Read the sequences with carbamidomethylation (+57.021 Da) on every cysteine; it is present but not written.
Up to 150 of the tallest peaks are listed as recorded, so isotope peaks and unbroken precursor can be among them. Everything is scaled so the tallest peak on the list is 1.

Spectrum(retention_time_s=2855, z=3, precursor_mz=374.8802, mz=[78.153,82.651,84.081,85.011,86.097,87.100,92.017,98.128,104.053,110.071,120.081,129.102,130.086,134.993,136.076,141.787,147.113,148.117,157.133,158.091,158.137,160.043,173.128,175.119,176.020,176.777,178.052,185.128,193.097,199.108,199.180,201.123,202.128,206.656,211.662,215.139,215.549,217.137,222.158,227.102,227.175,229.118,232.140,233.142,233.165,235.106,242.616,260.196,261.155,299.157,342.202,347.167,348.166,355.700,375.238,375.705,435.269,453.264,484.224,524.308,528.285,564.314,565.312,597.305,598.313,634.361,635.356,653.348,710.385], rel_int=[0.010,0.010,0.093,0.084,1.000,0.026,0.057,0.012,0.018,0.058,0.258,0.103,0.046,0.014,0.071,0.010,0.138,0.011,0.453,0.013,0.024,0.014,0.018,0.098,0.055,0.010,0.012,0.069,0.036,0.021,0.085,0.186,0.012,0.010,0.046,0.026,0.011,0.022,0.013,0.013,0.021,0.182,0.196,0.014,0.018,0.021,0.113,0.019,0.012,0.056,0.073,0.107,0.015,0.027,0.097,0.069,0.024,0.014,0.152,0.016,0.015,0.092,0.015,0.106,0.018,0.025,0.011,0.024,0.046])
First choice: AIDLIIHN[+0.9840]GR, confident
Elemental formula: C49H83N15O15 | Calculated monoisotopic mass: 1121.6193 Da | Error: -0.5 ppm | Share of listed intensity explained: 64%
Fragment annotation:
- imm L/I, 86.097
- imm L/I isotope, 87.100
- imm H, 110.071
- a2, 157.133
- y1-NH3, 158.091
- a2 isotope, 158.137
- y1, 175.119
- b2, 185.128
- int LI-CO, 199.180
- int ID-CO, 201.123
- int ID-CO isotope, 202.128
- int LI, 227.175
- int ID, 229.118
- y2, 232.140
- y2 isotope, 233.142
- y4++, 242.616
- y5++, 299.157
- int IDL, 342.202
- y3, 347.167
- y6++, 355.700
- y4, 484.224
- y5, 597.305
- y5 isotope, 598.313
- y6, 710.385

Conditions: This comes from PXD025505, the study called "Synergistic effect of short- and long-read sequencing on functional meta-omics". Sample conditions: organism: human gut metagenome; material: feces; clinical group: healthy; extract: protein fraction from sequential DNA/RNA/protein extraction, in-gel tryptic digest. Cleavage enzyme: trypsin. The spectra were recorded on Q Exactive HF.